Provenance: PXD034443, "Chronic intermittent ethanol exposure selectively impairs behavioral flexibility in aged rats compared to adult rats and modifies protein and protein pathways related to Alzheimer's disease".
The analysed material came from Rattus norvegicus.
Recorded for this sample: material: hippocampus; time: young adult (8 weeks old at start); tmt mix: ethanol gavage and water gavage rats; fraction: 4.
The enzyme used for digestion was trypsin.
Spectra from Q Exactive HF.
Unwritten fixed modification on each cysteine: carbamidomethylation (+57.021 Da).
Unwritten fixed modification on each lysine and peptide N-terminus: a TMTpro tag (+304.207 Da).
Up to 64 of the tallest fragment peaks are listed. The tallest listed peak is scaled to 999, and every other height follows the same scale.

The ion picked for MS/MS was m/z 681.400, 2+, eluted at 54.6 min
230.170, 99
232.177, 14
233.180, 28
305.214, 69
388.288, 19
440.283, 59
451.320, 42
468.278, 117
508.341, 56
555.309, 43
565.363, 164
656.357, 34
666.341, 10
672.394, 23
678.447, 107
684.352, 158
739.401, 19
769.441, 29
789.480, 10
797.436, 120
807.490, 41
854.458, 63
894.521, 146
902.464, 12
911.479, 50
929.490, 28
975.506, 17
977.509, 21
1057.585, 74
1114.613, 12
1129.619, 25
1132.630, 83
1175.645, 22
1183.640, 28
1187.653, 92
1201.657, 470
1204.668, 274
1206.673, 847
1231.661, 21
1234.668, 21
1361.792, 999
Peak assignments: 451.320 is y1, 508.341 is y2, 565.363 is y3, 678.447 is y4, 807.490 is y5, 894.521 is y6, 468.278 is b1, 555.309 is b2, 684.352 is b3, 797.436 is b4, 854.458 is b5, 911.479 is b6, 789.480 is y5-H2O, 666.341 is b3-H2O, 440.283 is a1, 656.357 is a3, 769.441 is a4, 672.394 is precursor-H2O 2+, 1361.792 is precursor, 305.214 is tag ion
Proposed peptide: YSELGGK
Posterior probability: 0.99
Theoretical neutral mass: 1360.7848 Da
Intensity explained: 51%
Bonds covered: 6 of 6
Source protein: Synaptotagmin-1 (Syt1, P21707)
Residues: 216-222
Neutral mass: 1360.785 Da
Order not shown by the fragments: none